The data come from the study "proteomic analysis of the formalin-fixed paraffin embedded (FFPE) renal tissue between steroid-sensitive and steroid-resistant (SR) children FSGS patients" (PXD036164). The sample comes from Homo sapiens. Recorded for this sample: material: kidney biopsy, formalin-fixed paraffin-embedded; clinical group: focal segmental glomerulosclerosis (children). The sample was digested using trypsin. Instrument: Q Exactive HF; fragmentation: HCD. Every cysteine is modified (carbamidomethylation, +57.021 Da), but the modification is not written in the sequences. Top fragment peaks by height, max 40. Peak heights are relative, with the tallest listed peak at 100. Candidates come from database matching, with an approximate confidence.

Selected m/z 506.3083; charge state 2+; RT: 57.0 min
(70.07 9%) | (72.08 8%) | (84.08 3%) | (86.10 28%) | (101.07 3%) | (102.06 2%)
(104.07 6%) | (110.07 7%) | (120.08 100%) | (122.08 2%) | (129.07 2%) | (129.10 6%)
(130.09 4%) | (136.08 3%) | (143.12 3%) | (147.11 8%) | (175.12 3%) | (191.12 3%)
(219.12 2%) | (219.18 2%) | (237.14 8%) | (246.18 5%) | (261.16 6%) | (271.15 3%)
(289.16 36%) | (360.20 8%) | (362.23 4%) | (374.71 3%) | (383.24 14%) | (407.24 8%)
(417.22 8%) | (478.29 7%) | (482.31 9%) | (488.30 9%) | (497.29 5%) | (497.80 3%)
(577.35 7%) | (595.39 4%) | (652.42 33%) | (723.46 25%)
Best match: [Formyl]-LFAGLVHVK
Assignment confidence: fairly confident
Mods: formylation on the N-terminus | Precursor mass error: +10.6 ppm | Share of listed intensity explained: 85% | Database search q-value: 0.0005 | Source protein: Lambda-crystallin homolog (CRYL1, Q9Y2S2) | Protein's organism: Homo sapiens | Neutral mass: 1010.602 Da | Residues whose order the peaks leave open: L1-F2
Peak labels: [(72.08, "Imm-V"), (84.08, "Imm-K-NH3"), (86.10, "Imm-L/I"), (101.07, "int(AG-CO)"), (110.07, "Imm-H"), (120.08, "Imm-F"), (129.07, "int(AG)"), (129.10, "y1-H2O"), (130.09, "y1-NH3"), (147.11, "y1"), (237.14, "int(VH)"), (246.18, "y2"), (261.16, "a2"), (271.15, "b2-H2O"), (289.16, "b2"), (360.20, "b3"), (362.23, "y7 2+"), (374.71, "b7-H2O 2+"), (383.24, "y3"), (407.24, "int(GLVH)"), (417.22, "b4"), (482.31, "y4"), (497.29, "precursor-H2O 2+"), (595.39, "y5"), (652.42, "y6"), (723.46, "y7")]